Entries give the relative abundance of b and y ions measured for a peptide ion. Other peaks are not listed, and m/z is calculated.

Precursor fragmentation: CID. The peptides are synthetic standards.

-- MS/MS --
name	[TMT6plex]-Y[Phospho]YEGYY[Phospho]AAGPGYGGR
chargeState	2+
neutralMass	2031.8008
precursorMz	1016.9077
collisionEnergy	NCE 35
289.162|4 y3
367.683|1 y8²⁺
403.201|2 y9²⁺
452.225|8 y4
473.200|28 b1
509.247|6 y5
606.299|52 y6
634.758|1 y12²⁺
636.263|18 b2
663.321|82 y7
699.280|3 y13²⁺
734.358|46 y8
765.306|77 b3
780.811|3 y14²⁺
805.395|41 y9
822.327|18 b4
985.391|100 b5
1048.425|28 y10
1211.488|13 y11
1228.420|35 b6
1268.510|78 y12
1299.457|41 b7
1370.495|70 b8
1397.552|4 y13
1427.516|44 b9
1524.569|5 b10
1560.615|20 y14
1581.590|5 b11
1744.653|14 b12
1801.675|4 b13
1858.696|7 b14

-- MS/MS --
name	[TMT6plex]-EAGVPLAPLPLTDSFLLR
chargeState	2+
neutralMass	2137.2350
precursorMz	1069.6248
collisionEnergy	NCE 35
359.213|8 b1
430.250|10 b2
487.271|36 b3
586.340|62 b4
587.845|8 y10²⁺
635.388|21 y5
636.372|4 y11²⁺
683.393|3 b5
750.414|2 y6
796.477|15 b6
851.462|2 y7
867.514|22 b7
964.546|1 y8
1077.651|3 b9
1174.703|1 b10
1271.736|39 y11
1342.773|14 y12
1455.857|3 y13
1503.862|9 b13
1552.910|100 y14
1651.978|2 y15
1709.000|5 y16
1780.037|4 y17
1964.131|2 b17

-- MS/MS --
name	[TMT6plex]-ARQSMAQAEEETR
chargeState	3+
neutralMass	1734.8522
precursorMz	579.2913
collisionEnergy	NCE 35
175.119|2 y1
229.158|1 b2²⁺
276.167|45 y2
301.207|1 b1
402.223|2 b5²⁺
405.209|5 y3
437.742|2 b6²⁺
457.308|5 b2
501.771|5 b7²⁺
534.252|9 y4
537.290|4 b8²⁺
601.811|14 b9²⁺
640.283|2 y11²⁺
663.294|4 y5
666.332|21 b10²⁺
718.333|3 y12²⁺
730.854|100 b11²⁺
734.332|7 y6
781.378|4 b12²⁺
803.440|2 b5
862.390|2 y7
874.477|2 b6
933.427|2 y8

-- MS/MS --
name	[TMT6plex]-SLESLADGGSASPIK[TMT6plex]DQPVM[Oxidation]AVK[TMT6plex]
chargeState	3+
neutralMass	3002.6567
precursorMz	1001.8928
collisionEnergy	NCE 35
376.276|19 y1
475.344|6 y2
546.381|12 y3
559.329|25 b3
646.361|12 b4
693.417|6 y4
745.444|6 y9²⁺
759.445|12 b5
830.482|19 b6
850.513|31 y11²⁺
889.538|19 y6
894.029|12 y12²⁺
929.547|6 y13²⁺
936.528|44 b15²⁺
945.509|100 b7
994.041|12 b16²⁺
1017.596|12 y7
1030.085|81 y16²⁺
1058.070|25 b17²⁺
1087.598|6 y17²⁺
1123.117|12 y18²⁺
1132.623|12 y8
1146.584|6 b10
1156.131|12 b19²⁺
1217.621|12 b11
1223.175|19 y20²⁺
1229.649|12 b20²⁺
1265.167|6 b21²⁺
1304.653|19 b12
1314.701|19 b22²⁺

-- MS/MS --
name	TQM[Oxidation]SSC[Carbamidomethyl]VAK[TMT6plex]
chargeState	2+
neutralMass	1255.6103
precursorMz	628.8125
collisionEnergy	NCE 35
230.114|20 b2
376.276|98 y1
377.149|39 b3
440.742|2 y6²⁺
447.313|100 y2
464.181|11 b4
514.259|74 y7²⁺
546.381|45 y3
551.213|15 b5
578.289|17 y8²⁺
706.412|35 y4
711.244|12 b6
793.444|44 y5
810.312|25 b7
880.476|49 y6
881.349|39 b8
1027.511|38 y7